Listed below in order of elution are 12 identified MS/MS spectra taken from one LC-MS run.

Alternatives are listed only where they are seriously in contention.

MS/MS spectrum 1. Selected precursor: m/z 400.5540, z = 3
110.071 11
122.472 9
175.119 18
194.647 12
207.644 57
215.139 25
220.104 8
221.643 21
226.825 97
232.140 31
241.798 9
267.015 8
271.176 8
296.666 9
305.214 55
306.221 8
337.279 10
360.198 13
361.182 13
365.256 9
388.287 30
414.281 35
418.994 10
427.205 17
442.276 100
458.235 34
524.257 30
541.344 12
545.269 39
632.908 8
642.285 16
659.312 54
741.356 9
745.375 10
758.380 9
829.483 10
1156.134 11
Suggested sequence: (+304.21)-HVNSPEGR
Assignment confidence: 99%
Modified residues: a TMTpro tag on the N-terminus
Theoretical neutral mass: 1198.6379 Da
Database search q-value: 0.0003
Observed mass: 1198.640 Da
Fragment annotation: 110.071 [H immonium] | 175.119 [y1] | 221.643 [b1++] | 232.140 [y2] | 271.176 [b2++] | 305.214 [intact tag] | 361.182 [y3] | 414.281 [a1] | 442.276 [b1] | 458.235 [y4] | 541.344 [b2] | 545.269 [y5] | 642.285 [y6-NH3] | 659.312 [y6] | 741.356 [y7-NH3] | 758.380 [y7]

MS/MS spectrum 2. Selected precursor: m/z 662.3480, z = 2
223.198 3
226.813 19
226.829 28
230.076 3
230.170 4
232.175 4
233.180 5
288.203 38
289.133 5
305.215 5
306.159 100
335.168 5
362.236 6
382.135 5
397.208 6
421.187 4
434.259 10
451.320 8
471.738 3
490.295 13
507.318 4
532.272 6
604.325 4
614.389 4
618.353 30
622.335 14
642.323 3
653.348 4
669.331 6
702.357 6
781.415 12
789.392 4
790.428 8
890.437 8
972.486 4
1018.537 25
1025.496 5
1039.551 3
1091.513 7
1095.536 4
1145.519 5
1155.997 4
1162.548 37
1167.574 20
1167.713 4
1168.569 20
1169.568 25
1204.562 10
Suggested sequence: (+304.21)-ETSPALDMR
Assignment confidence: 99%
Modified residues: a TMTpro tag on the N-terminus
Theoretical neutral mass: 1322.6825 Da
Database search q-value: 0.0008
Observed mass: 1322.681 Da
Fragment annotation: 289.133 [y2-NH3] | 305.215 [intact tag] | 306.159 [y2] | 397.208 [int PALD] | 421.187 [y3] | 434.259 [b1] | 604.325 [b3-H2O] | 622.335 [b3] | 653.348 [parent-H2O++] | 702.357 [y6] | 789.392 [y7] | 790.428 [b5] | 890.437 [y8] | 1018.537 [b7]

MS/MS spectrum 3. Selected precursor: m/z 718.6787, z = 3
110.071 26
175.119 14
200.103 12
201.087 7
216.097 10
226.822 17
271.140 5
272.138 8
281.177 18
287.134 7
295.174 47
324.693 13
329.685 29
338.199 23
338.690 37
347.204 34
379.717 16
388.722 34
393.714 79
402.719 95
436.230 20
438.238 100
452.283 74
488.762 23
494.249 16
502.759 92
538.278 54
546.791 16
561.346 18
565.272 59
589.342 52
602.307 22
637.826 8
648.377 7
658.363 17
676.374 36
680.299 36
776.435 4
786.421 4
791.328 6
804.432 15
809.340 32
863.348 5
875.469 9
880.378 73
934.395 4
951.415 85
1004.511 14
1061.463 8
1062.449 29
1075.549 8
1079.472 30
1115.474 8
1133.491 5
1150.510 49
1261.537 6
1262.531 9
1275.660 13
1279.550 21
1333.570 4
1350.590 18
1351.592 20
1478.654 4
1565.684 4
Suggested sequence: (+304.21)-FHSQAEAQAAEDEFNR
Assignment confidence: 99%
Modified residues: a TMTpro tag on the N-terminus
Theoretical neutral mass: 2153.0098 Da
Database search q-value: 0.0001
Observed mass: 2153.014 Da
Fragment annotation: 110.071 [H immonium] | 175.119 [y1] | 200.103 [int QA] | 201.087 [int AE] | 216.097 [int SQ] | 271.140 [int AQA] | 272.138 [y2-NH3] | 287.134 [int SQA] | 295.174 [b2++] | 329.685 [b3-H2O++] | 338.690 [b3++] | 393.714 [b4-H2O++] | 402.719 [b4++] | 436.230 [y3] | 438.238 [b5++] | 452.283 [b1] | 494.249 [b6-NH3++] | 502.759 [b6++] | 538.278 [b7++] | 561.346 [a2] | 565.272 [y4] | 589.342 [b2] | 602.307 [b8++] | 637.826 [b9++] | 648.377 [a3] | 658.363 [b3-H2O] | 676.374 [b3] | 680.299 [y5] | 776.435 [a4] | 786.421 [b4-H2O] | 791.328 [y6-H2O] | 804.432 [b4] | 809.340 [y6] | 863.348 [y7-NH3] | 875.469 [b5] | 880.378 [y7] | 934.395 [y8-NH3] | 951.415 [y8] | 1004.511 [b6] | 1061.463 [y9-H2O] | 1062.449 [y9-NH3] | 1075.549 [b7] | 1079.472 [y9] | 1133.491 [y10-NH3] | 1150.510 [y10] | 1261.537 [y11-H2O] | 1262.531 [y11-NH3] | 1279.550 [y11] | 1333.570 [y12-NH3] | 1350.590 [y12] | 1351.592 [y12 13C] | 1478.654 [y13] | 1565.684 [y14]

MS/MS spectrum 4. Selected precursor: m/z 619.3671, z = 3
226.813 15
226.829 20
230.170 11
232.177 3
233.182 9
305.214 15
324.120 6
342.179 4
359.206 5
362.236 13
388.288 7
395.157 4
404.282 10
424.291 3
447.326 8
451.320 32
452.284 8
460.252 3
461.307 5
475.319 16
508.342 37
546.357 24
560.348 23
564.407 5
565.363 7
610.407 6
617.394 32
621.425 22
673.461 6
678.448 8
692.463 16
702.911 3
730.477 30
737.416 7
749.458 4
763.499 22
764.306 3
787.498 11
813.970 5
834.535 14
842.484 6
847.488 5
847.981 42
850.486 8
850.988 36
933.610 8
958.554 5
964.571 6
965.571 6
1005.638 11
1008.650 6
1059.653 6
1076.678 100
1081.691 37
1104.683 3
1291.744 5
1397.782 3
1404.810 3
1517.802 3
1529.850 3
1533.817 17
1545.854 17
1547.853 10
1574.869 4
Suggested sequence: (+304.21)-FIGDGGK(+304.21)ITPSR
Assignment confidence: 90%
Modified residues: a TMTpro tag on the N-terminus and a TMTpro tag on K7
Theoretical neutral mass: 1855.0813 Da
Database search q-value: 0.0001
Observed mass: 1855.079 Da
Fragment annotation: 305.214 [intact tag] | 342.179 [y3-NH3] | 359.206 [y3] | 424.291 [a1] | 452.284 [b1] | 460.252 [y4] | 560.348 [y8++] | 565.363 [b2] | 702.911 [y11++] | 737.416 [b4] | 749.458 [b9++] | 1005.638 [y6] | 1291.744 [y10] | 1404.810 [y11]

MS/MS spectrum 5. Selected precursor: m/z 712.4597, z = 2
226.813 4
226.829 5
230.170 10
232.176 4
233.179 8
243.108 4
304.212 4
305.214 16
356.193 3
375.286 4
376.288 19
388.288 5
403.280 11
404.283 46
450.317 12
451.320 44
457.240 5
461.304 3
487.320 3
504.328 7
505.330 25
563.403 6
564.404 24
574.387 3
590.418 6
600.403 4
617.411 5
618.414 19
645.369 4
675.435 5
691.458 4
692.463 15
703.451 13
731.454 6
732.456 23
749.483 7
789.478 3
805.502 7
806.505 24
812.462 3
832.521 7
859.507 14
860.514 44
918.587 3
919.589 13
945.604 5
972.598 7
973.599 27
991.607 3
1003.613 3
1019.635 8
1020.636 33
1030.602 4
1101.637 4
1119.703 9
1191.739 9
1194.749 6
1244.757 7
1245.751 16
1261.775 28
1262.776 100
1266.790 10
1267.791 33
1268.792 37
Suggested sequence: (+304.21)-VTLNQIK(+304.21)
Assignment confidence: 99%
Modified residues: a TMTpro tag on the N-terminus and a TMTpro tag on K7
Theoretical neutral mass: 1422.9055 Da
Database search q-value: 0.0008
Observed mass: 1422.905 Da
Fragment annotation: 243.108 [int NQ] | 305.214 [intact tag] | 356.193 [int LNQ] | 376.288 [a1] | 404.283 [b1] | 451.320 [y1] | 457.240 [int TLNQ] | 487.320 [b2-H2O] | 505.330 [b2] | 564.404 [y2] | 590.418 [a3] | 600.403 [b3-H2O] | 618.414 [b3] | 675.435 [y3-NH3] | 692.463 [y3] | 703.451 [parent-H2O++] | 732.456 [b4] | 789.478 [y4-NH3] | 806.505 [y4] | 832.521 [a5] | 860.514 [b5] | 919.589 [y5] | 945.604 [a6] | 973.599 [b6] | 1003.613 [y6-NH3] | 1020.636 [y6]

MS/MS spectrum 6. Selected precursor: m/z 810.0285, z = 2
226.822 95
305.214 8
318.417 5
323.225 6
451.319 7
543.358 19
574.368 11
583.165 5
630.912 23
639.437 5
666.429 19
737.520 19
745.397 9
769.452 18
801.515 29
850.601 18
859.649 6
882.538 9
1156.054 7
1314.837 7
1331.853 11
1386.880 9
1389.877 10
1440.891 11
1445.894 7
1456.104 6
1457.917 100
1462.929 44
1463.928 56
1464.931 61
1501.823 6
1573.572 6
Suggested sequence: (+304.21)-K(+304.21)LPEALAIR
Assignment confidence: 99%
Modified residues: a TMTpro tag on the N-terminus and a TMTpro tag on K1
Theoretical neutral mass: 1618.0427 Da
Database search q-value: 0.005
Observed mass: 1618.042 Da
Fragment annotation: 305.214 [intact tag] | 543.358 [y5] | 574.368 [b5++] | 630.912 [b6++] | 666.429 [b7++] | 737.520 [b1] | 769.452 [y7] | 801.515 [parent-NH3++] | 850.601 [b2] | 882.538 [y8] | 1314.837 [b7-NH3] | 1331.853 [b7]

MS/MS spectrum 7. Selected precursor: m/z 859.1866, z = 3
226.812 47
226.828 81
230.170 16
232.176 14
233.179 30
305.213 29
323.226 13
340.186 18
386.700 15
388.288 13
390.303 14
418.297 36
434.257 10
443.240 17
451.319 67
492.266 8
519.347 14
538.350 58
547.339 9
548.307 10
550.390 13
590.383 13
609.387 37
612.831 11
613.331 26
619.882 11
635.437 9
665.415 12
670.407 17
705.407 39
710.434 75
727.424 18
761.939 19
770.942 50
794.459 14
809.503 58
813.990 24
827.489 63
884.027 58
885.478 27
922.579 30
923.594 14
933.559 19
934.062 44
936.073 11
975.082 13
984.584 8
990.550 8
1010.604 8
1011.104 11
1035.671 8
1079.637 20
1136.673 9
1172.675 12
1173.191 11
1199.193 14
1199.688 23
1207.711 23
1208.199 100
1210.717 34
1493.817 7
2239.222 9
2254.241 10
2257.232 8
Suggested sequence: (+304.21)-ITADK(+304.21)TTNSLIVTASK(+304.21)
Assignment confidence: 99%
Modified residues: a TMTpro tag on the N-terminus, a TMTpro tag on K5 and a TMTpro tag on K16
Theoretical neutral mass: 2574.5414 Da
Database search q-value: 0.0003
Observed mass: 2574.538 Da
Fragment annotation: 305.213 [intact tag] | 390.303 [a1] | 418.297 [b1] | 451.319 [y1] | 519.347 [b2] | 538.350 [y2] | 590.383 [b3] | 609.387 [y3] | 619.882 [b6++] | 670.407 [b7++] | 705.407 [b4] | 710.434 [y4] | 727.424 [b8++] | 761.939 [b9-H2O++] | 770.942 [b9++] | 809.503 [y5] | 827.489 [b10++] | 884.027 [b11++] | 922.579 [y6] | 933.559 [b12++] | 936.073 [y12++] | 975.082 [b13-H2O++] | 984.584 [y13-H2O++] | 1010.604 [b14-H2O++] | 1011.104 [b14-H2O++ 13C] | 1035.671 [y7] | 1079.637 [y15++]

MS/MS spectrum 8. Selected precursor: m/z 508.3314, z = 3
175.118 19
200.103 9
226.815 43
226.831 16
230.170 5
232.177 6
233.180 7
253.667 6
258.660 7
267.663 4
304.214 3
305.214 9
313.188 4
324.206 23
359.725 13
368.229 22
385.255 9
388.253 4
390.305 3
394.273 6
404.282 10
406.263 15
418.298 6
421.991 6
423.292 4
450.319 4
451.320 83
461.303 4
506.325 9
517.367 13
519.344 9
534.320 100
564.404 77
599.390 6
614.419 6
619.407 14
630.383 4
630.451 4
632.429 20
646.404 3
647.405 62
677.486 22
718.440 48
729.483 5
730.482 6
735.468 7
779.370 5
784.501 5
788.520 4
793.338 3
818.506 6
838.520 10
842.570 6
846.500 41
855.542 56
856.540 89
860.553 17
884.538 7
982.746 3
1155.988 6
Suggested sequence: (+304.21)-TQLAQIIK(+304.21)
Assignment confidence: 99%
Modified residues: a TMTpro tag on the N-terminus and a TMTpro tag on K8
Theoretical neutral mass: 1521.9740 Da
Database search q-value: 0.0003
Observed mass: 1521.972 Da
Fragment annotation: 200.103 [int AQ] | 305.214 [intact tag] | 313.188 [int QLA] | 406.263 [b1] | 451.320 [y1] | 506.325 [a2] | 534.320 [b2] | 564.404 [y2] | 619.407 [a3] | 630.383 [b3-NH3] | 647.405 [b3] | 677.486 [y3] | 718.440 [b4] | 788.520 [y4-NH3] | 818.506 [a5] | 846.500 [b5]

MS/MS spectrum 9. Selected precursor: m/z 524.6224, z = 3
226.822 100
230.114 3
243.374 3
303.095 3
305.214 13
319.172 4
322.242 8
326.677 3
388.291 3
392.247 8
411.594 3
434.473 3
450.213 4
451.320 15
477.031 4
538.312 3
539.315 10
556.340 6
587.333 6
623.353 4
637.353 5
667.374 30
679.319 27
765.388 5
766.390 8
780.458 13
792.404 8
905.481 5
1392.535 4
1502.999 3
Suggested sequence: (+304.21)-SFQLITQMSGR
Assignment confidence: 99%
Modified residues: a TMTpro tag on the N-terminus
Theoretical neutral mass: 1570.8462 Da
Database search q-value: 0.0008
Observed mass: 1570.845 Da
Fragment annotation: 305.214 [intact tag] | 319.172 [y3] | 392.247 [b1] | 450.213 [y4] | 539.315 [b2] | 667.374 [b3] | 679.319 [y6] | 780.458 [b4] | 792.404 [y7] | 905.481 [y8]

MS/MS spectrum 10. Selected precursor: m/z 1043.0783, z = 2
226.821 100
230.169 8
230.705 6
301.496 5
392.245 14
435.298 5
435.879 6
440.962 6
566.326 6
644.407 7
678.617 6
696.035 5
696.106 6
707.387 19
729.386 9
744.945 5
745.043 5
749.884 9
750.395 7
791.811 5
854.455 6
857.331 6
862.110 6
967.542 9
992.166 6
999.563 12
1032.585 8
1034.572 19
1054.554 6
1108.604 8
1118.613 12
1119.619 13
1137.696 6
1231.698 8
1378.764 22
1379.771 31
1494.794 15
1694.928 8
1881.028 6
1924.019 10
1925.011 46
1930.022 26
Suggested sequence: (+304.21)-SSLDFLSATTNGLVLSR
Assignment confidence: 90%
Modified residues: a TMTpro tag on the N-terminus
Theoretical neutral mass: 2084.1438 Da
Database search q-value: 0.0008
Observed mass: 2084.142 Da
Fragment annotation: 392.245 [b1] | 644.407 [y6] | 707.387 [b4] | 854.455 [b5] | 967.542 [b6] | 1034.572 [parent-NH3++] | 1118.613 [y11] | 1119.619 [y11 13C] | 1231.698 [y12] | 1378.764 [y13] | 1379.771 [y13 13C]

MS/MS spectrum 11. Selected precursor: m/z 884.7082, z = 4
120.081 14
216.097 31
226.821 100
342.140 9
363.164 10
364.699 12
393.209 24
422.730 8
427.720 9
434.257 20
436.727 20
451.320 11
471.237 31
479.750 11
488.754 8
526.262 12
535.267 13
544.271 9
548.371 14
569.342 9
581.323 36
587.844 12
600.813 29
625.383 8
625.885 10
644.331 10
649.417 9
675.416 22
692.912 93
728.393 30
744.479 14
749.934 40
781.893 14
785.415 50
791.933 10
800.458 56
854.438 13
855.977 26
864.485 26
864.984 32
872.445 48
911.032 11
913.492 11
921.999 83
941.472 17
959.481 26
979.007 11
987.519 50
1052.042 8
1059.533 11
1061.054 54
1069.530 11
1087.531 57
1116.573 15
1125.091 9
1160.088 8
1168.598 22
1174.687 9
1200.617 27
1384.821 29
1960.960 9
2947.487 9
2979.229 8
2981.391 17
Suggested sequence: (+304.21)-EFFGSSQLSQFMDQTNPLSEITHK(+304.21)R
Assignment confidence: 99%
Modified residues: a TMTpro tag on the N-terminus and a TMTpro tag on K24
Theoretical neutral mass: 3534.8062 Da
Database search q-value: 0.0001
Observed mass: 3534.804 Da
Fragment annotation: 120.081 [F immonium] | 216.097 [int SQ] | 363.164 [int SQF] | 434.257 [b1] | 581.323 [b2] | 587.844 [y7++] | 692.912 [y9++] | 728.393 [b3] | 744.479 [y3] | 749.934 [y10++] | 785.415 [b4] | 800.458 [y11++] | 854.438 [b5-H2O] | 855.977 [y12-NH3++] | 864.485 [y12++] | 864.984 [y12++ 13C] | 872.445 [b5] | 913.492 [y13-NH3++] | 921.999 [y13++] | 941.472 [b6-H2O] | 959.481 [b6] | 979.007 [y14-NH3++] | 987.519 [y14++] | 1052.042 [y15-H2O++] | 1059.533 [a7] | 1061.054 [y15++] | 1069.530 [b7-H2O] | 1087.531 [b7] | 1116.573 [y16-NH3++] | 1125.091 [y16++] | 1160.088 [y17-NH3++] | 1168.598 [y17++] | 1174.687 [y7] | 1200.617 [b8] | 1384.821 [y9]

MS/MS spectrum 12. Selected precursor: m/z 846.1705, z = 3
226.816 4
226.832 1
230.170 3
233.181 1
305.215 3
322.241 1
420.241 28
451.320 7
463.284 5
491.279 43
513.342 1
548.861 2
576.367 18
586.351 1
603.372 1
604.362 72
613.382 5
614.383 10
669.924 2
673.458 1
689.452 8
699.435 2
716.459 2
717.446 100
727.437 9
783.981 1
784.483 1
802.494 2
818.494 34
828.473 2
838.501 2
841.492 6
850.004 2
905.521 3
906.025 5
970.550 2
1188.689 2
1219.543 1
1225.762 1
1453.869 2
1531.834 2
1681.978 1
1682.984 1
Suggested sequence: (+304.21)-IRVPAALAELDLDQLYK(+304.21)
Assignment confidence: 90%
Modified residues: a TMTpro tag on the N-terminus and a TMTpro tag on K17
Theoretical neutral mass: 2535.4922 Da
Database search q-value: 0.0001
Observed mass: 2535.490 Da
Fragment annotation: 305.215 [intact tag] | 451.320 [y1] | 513.342 [b7++] | 548.861 [b8++] | 613.382 [b9++] | 614.383 [y2] | 669.924 [b10++] | 727.437 [b11++] | 783.981 [b12++] | 784.483 [b12++ 13C] | 838.501 [y4-NH3] | 841.492 [b13++] | 905.521 [b14++] | 906.025 [b14++ 13C] | 970.550 [y5] | 1225.762 [b9] | 1453.869 [b11] | 1681.978 [b13] | 1682.984 [b13 13C]

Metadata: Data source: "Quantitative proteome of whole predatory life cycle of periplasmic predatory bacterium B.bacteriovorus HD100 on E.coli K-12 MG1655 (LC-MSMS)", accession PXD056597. This one is from Bdellovibrio bacteriovorus HD100. The sample: strain: HD100 and K-12 MG1655; material: cell pellet; genotype: wild type; medium: Ca/HEPES buffer. Digestion: trypsin. Mass spectrometer: Orbitrap Fusion Lumos.